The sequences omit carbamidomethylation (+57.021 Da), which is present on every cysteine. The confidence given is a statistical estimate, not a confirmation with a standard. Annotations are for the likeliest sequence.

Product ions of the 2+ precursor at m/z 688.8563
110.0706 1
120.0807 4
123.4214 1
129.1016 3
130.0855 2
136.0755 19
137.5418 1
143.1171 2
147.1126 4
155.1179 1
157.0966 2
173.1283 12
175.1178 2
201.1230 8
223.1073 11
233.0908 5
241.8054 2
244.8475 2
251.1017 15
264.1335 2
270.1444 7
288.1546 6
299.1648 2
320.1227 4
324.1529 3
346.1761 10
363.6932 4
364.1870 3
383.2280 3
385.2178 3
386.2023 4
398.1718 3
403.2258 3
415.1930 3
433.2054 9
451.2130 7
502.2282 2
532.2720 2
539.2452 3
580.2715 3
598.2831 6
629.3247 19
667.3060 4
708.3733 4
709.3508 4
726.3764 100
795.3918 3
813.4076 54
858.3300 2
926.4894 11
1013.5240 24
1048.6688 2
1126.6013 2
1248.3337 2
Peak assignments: 147.11 is y1; 403.23 is y3; 532.27 is y4; 629.32 is y5; 726.38 is y6; 363.69 is y6 2+; 813.41 is y7; 926.49 is y8; 1013.52 is y9; 1126.60 is y10; 251.10 is b2; 364.19 is b3; 451.21 is b4; 129.10 is y1-H2O; 130.09 is y1-NH3; 385.22 is y3-H2O; 386.20 is y3-NH3; 709.35 is y6-NH3; 795.39 is y7-H2O; 233.09 is b2-H2O; 346.18 is b3-H2O; 433.21 is b4-H2O; 223.11 is a2; 173.13 is int(SI-CO); 201.12 is int(SI); 270.14 is int(SIS-H2O); 288.15 is int(SIS); 324.15 is int(PPE); 580.27 is int(PPEQQ); 136.08 is immonium Y
Peptide candidates:
* YSISLSPPEQQK (0.99)
PTMs: none; Theoretical neutral mass: 1375.6983 Da; Error: -0.2 ppm; Share of listed intensity explained: 86%; Backbone bonds with an ion: 9 of 11; Residues the ladder does not order: Y1-S2

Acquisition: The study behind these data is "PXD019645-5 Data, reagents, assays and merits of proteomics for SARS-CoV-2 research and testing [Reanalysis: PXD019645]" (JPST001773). Cleaved with trypsin. MS instrument: Orbitrap Fusion Lumos.